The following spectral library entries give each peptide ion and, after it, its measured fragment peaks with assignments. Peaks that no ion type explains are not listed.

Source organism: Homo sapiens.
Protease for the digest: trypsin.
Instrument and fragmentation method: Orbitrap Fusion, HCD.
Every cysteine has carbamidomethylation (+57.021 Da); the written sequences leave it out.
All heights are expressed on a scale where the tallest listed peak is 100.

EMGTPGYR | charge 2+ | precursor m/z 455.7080
• m/z 131.0816: 16 <internal GT-CO>
• m/z 136.0758: 26 <immonium Y>
• m/z 141.0657: 1 <internal GT-H2O>
• m/z 155.0813: 4 <internal PG>
• m/z 158.0923: 3 <y1-NH3>
• m/z 159.0765: 11 <internal GT>
• m/z 175.1192: 17 <y1>
• m/z 193.0973: 2 <internal GY-CO>
• m/z 221.0926: 2 <internal GY>
• m/z 233.0955: 14 <a2>
• m/z 243.0791: 12 <b2-H2O>
• m/z 246.6318: 14 <y4++>
• m/z 261.0912: 2 <b2>
• m/z 290.1166: 2 <a3>
• m/z 300.0997: 4 <b3-H2O>
• m/z 316.6605: 6 <y6-H2O++>
• m/z 318.1440: 4 <internal PGY>
• m/z 321.1553: 3 <y2-NH3>
• m/z 338.1829: 3 <y2>
• m/z 378.1766: 3 <y3-NH3>
• m/z 395.2037: 14 <y3>
• m/z 401.1490: 4 <b4-H2O>
• m/z 474.2471: 2 <y4-H2O>
• m/z 475.2321: 23 <y4-NH3>
• m/z 492.2570: 100 <y4>
• m/z 593.3047: 5 <y5>
• m/z 632.3155: 12 <y6-H2O>
• m/z 650.3265: 43 <y6>
• m/z 781.3721: 4 <y7>
Confidence: 99%